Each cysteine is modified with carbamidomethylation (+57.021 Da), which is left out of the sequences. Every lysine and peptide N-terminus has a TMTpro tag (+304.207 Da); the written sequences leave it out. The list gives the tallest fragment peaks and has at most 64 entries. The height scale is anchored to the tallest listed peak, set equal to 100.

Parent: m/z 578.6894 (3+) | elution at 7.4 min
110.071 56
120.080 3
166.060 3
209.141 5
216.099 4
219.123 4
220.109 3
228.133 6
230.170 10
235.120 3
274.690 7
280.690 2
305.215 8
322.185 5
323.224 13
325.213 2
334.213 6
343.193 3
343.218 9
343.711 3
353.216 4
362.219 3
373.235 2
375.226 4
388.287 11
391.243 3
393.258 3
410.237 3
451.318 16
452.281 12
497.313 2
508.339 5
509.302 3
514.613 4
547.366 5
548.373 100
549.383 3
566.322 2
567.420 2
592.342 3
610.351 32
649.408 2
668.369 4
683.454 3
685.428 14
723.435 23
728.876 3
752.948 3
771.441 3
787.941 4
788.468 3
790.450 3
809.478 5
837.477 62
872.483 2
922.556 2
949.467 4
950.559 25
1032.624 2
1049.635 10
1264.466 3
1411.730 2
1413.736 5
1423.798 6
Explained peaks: 110.071 immonium H; 120.080 immonium F; 228.133 int. IN; 235.120 int. HP; 274.690 y2^2; 305.215 whole tag; 343.218 y3^2; 451.318 y1; 452.281 b1; 509.302 b2; 548.373 y2; 592.342 b3-H2O; 610.351 b3; 685.428 y3; 723.435 b4; 809.478 a5; 837.477 b5; 950.559 b6; 1049.635 b7
Proposed peptide: FGTINIVHPK (confidence 99%)
Modifications: only the fixed ones
Error: -1.2 ppm
Matched intensity: 70%
Bond coverage: 9 of 9
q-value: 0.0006
Protein: Phosphoserine aminotransferase (PSAT1, Q9Y617)
Protein positions: 118-127
Protein's organism: Homo sapiens
Measured neutral mass: 1733.046 Da
Order not fixed by the main ion series: none

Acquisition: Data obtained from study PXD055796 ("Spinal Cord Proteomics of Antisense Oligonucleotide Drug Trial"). Taxon: Homo sapiens. Sample conditions: run type: fraction series; material: spinal cord tissue; extract: high-pH reversed-phase peptide fraction; fraction: 43. The proteins were cleaved with trypsin. MS2 spectra: HCD, acquired on Orbitrap Astral.